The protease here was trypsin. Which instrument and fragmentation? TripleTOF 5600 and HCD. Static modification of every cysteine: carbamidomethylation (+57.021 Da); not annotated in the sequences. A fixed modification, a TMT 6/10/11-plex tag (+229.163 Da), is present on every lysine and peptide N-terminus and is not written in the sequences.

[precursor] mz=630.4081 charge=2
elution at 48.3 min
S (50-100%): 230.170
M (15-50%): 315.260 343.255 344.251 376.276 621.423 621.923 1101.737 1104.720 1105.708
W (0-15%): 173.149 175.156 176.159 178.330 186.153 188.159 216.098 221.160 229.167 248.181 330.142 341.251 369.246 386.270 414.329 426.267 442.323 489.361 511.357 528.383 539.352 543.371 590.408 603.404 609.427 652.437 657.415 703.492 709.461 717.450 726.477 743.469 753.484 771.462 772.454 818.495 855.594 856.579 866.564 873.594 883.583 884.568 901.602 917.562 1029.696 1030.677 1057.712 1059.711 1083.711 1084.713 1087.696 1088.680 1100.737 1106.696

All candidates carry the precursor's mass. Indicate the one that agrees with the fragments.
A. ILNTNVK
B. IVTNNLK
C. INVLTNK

Candidate B. Matched b and y ions per candidate: 3 for A, 11 for B and 3 for C.

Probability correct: 0.99
Peaks accounted for: cleaved tag at 230.170, b1+ at 343.255, y1+ at 376.276, a1+ at 315.260, b2+ at 442.323, y2+ at 489.361, y5+ at 818.495, y6+ at 917.562, b5+ at 771.462, y4+ at 717.450, b4+ at 657.415, y3+ at 603.404, b3+ at 543.371, a2+ at 414.329, internal TNN at 330.142